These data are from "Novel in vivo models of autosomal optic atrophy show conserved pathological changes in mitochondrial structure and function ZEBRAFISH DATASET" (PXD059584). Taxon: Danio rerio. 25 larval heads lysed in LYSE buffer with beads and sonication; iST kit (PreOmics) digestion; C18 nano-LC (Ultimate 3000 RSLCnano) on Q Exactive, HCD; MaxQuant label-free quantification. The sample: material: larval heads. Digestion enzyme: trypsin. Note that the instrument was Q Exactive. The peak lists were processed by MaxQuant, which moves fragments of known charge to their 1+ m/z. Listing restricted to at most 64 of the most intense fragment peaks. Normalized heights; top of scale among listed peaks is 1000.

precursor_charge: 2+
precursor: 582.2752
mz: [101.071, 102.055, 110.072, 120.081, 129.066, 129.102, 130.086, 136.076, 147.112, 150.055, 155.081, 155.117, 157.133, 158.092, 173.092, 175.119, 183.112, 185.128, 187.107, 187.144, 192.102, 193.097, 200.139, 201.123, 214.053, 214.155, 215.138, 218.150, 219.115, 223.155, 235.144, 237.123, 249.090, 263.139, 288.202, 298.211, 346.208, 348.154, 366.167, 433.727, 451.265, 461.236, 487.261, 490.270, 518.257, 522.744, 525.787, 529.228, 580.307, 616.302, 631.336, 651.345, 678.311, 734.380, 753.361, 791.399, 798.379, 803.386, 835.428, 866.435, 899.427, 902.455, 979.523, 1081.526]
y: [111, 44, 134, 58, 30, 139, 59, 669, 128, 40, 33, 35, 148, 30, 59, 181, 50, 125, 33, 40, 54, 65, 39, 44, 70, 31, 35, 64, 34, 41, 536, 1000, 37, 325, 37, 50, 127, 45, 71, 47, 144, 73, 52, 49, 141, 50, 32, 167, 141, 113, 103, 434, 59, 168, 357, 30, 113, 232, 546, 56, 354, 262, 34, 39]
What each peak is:
ion	m/z
Imm-E	102.055
Imm-Y	136.076
y1-17	158.092
y1	175.119
a2	237.123
y2	288.202
b3-18	348.154
b3	366.167
y3	451.265
y8-18^2	522.744
y4	580.307
y5	651.345
y6-64	734.380
y6	798.379
y7-64	835.428
y7	899.427
Interpretation: TYTM[+15.9949]AEYLR
How sure: confident, 99%
Molecular formula: C51H78N12O17S | Calculated monoisotopic mass: 1162.5329 Da | Precursor error: +2.6 ppm | Explained intensity: 47% | Cleavages seen: 7 of 8 | Protein: Profilin (pfn2b, Q802D5) | Protein positions: 128-136 | Observed mass: 1162.536 Da